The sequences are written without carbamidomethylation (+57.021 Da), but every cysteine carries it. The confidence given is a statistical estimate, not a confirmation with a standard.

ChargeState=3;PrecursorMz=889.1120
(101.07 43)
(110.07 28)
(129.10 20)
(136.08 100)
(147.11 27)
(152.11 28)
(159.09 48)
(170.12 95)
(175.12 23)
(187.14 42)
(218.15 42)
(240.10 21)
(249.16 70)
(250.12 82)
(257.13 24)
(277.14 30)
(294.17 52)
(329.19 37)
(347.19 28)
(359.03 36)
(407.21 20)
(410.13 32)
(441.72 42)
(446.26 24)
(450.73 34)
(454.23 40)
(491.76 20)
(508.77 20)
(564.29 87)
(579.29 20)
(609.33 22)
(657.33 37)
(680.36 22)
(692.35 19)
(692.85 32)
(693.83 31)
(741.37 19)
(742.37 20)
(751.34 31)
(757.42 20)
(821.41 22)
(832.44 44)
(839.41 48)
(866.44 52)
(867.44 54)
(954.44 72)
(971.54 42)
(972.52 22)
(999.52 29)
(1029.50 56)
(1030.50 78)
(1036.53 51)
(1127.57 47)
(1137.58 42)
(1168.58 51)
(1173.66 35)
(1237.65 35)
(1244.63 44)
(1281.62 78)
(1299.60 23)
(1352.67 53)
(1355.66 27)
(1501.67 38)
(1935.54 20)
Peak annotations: immonium Q 101.07 | immonium H 110.07 | immonium W 159.09 | y1+ 175.12 | b2-NH3+ 277.14 | b2+ 294.17 | b7++ 407.21 | b8-H2O++ 441.72 | b8++ 450.73 | b10++ 564.29 | b5+ 657.33 | b12++ 692.85 | y6+ 832.44 | b9+ 999.52 | y8+ 1036.53 | b10+ 1127.57 | y9+ 1137.58 | y11+ 1281.62 | y12+ 1352.67
Rank 1: HRPHEVGSVQWAGSTFGPMQK(+86.04)SR, 90%
PTMs: hydroxyisobutyrylation on K21 | Formula: C116H177N37O34S | Precursor error: +6.1 ppm | Backbone bonds with an ion: 12 of 22 | From protein: Beta-adducin (Add2, Q9QYB8) | Residues: 337-359 | Species: Mus musculus

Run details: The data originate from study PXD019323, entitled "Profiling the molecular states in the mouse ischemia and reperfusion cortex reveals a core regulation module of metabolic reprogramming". The biological material was derived from Mus musculus. Enzyme: trypsin. Instrument: Q Exactive Plus, HCD.